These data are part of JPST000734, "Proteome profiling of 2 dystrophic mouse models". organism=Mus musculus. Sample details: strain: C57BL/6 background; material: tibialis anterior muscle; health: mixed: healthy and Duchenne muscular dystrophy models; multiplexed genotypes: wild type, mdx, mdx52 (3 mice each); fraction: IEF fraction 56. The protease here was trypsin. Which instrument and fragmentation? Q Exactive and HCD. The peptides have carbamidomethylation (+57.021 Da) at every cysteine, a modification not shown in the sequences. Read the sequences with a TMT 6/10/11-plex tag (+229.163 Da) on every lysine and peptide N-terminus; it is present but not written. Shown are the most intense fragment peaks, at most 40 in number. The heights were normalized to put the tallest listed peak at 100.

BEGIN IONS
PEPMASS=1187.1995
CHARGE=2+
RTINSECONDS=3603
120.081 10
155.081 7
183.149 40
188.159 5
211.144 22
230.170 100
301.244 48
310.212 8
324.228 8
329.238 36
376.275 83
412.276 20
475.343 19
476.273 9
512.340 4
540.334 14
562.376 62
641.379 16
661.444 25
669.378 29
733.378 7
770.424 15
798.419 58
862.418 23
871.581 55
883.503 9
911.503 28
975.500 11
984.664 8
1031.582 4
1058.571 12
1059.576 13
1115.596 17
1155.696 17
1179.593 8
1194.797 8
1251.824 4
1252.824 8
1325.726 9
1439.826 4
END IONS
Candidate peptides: {"VM[Oxidation]QEEIFGPILPIVSVK": "secure"}
Mods: oxidation on M2 | Mass error: +2.1 ppm | Matched intensity: 91% | Bond coverage: 13 of 16 | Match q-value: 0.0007 | Measured neutral mass: 2372.384 Da | Order not fixed by the main ion series: Q3-E4, P9-I10, P12-I13
Annotated peaks: 120.081 (imm F), 155.081 (GP internal), 183.149 (PI-28 internal), 211.144 (PI internal), 230.170 (tag ion), 301.244 (a1), 310.212 (PIV internal), 324.228 (PIL internal), 329.238 (b1), 376.275 (y1), 412.276 (b2-64), 475.343 (y2), 476.273 (b2), 540.334 (b3-64), 562.376 (y3), 661.444 (y4), 669.378 (b4-64), 733.378 (b4), 798.419 (b5-64), 862.418 (b5), 871.581 (y6), 911.503 (b6-64), 975.500 (b6), 984.664 (y7), 1058.571 (b7-64), 1059.576 (b7-64 13C), 1115.596 (b8-64), 1179.593 (b8), 1194.797 (y9), 1251.824 (y10), 1325.726 (b10-64)